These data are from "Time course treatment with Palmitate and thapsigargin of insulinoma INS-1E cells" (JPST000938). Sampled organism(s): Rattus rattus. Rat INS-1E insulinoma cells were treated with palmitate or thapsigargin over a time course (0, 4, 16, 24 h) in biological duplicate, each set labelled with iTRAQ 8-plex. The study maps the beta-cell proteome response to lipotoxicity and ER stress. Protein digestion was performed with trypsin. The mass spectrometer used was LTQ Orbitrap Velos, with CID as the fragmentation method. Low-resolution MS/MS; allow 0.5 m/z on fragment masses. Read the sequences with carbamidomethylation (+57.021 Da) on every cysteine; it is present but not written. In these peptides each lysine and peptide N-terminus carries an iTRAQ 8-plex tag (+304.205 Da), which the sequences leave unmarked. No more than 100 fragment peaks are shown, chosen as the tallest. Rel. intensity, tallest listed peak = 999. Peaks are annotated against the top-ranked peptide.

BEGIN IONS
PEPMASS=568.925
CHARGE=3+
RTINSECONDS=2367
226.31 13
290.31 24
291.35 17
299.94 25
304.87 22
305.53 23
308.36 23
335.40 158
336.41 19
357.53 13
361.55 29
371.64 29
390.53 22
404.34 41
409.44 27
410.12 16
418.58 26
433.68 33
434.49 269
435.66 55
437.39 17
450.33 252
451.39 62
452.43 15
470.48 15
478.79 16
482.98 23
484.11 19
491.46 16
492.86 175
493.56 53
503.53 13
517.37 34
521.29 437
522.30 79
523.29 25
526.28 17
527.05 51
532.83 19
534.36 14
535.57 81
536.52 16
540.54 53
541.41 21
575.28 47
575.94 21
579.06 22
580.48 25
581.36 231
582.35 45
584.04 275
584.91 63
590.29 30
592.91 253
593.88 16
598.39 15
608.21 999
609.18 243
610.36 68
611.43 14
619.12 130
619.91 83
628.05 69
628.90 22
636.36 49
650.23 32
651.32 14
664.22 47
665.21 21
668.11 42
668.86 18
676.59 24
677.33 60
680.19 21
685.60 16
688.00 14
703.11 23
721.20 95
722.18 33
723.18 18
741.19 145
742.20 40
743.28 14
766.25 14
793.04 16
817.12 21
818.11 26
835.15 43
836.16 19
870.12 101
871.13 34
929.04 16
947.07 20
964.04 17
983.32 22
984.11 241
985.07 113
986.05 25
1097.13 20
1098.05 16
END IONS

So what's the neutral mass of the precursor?
1703.753 Da. Working: subtract the proton mass 1.00728 from the m/z, then multiply by 3.

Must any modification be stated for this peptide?
No, none.

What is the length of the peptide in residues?
Residues: 11.

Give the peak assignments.
335.40 [y(2)]; 450.33 [y(3)]; 521.29 [y(4)]; 608.21 [y(5)]; 304.87 [y(5)^2+]; 721.20 [y(6)]; 636.36 [y(10)^2+]; 434.49 [b(1)]; 581.36 [b(2)]; 741.19 [b(3)]; 492.86 [b(5)^2+]; 592.91 [b(7)^2+]; 584.04 [b(7)-H2O^2+]; 435.66 [b(1) M+1]; 451.39 [y(3) M+1]; 522.30 [y(4) M+1]; 582.35 [b(2) M+1]; 609.18 [y(5) M+1]; 722.18 [y(6) M+1]; 742.20 [b(3) M+1]

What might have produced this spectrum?
EFCENLSADCR [very high]

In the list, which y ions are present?
y2, y3, y4, y5, y6 and y10.

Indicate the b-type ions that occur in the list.
b1, b2, b3, b5 and b7.